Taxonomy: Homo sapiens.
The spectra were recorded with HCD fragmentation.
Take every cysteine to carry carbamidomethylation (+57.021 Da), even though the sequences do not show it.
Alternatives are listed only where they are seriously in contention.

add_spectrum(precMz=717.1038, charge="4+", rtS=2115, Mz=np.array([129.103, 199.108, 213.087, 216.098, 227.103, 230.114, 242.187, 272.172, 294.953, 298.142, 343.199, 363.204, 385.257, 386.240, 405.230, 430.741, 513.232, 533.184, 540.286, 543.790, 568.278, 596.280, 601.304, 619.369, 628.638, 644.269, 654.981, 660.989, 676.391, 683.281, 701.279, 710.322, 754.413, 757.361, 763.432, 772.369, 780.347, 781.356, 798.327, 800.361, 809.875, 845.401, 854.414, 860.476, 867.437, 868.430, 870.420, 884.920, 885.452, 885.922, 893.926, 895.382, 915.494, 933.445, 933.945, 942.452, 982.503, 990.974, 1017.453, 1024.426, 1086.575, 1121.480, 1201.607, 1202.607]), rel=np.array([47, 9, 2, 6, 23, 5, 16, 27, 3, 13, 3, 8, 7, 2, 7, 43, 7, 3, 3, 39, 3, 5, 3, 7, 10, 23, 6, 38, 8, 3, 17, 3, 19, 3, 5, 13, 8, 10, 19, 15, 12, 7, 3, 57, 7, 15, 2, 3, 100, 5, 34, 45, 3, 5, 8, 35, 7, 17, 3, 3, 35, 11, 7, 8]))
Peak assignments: 272.172 is y2, 385.257 is y3, 619.369 is y5, 676.391 is y6, 763.432 is y7, 860.476 is y8, 430.741 is y8 2+, 1086.575 is y10, 543.790 is y10 2+, 1201.607 is y11, 601.304 is y11 2+, 809.875 is y16 2+, 845.401 is y17 2+, 893.926 is y18 2+, 596.280 is y18 3+, 942.452 is y19 2+, 628.638 is y19 3+, 990.974 is y20 2+, 660.989 is y20 3+, 242.187 is b2, 754.413 is b7, 885.452 is b8, 982.503 is b9, 540.286 is b10 2+, 772.369 is y15-H2O 2+, 884.920 is y18-H2O 2+, 933.445 is y19-H2O 2+, 933.945 is y19-NH3 2+, 867.437 is b8-H2O, 868.430 is b8-NH3, 199.108 is int. PE-CO, 213.087 is int. DP, 216.098 is int. SQ, 227.103 is int. PE, 298.142 is int. PEA, 363.204 is int. PPPA, 513.232 is int. PEASQ, 644.269 is int. PEASQM, 1202.607 is y11 M+1
Peptide call: IKPEASQMPPPAGGTSDDPEPSGPHLPR, 99%
Calculated mass: 2864.3763 Da
Error: +3.4 ppm
Share of listed intensity explained: 75%
Bonds covered: 15 of 27
Observed mass: 2864.386 Da
Stretches of unproven order: I1-K2, P3-Q7, G13-D17, P19-E20, P24-H25, P27-R28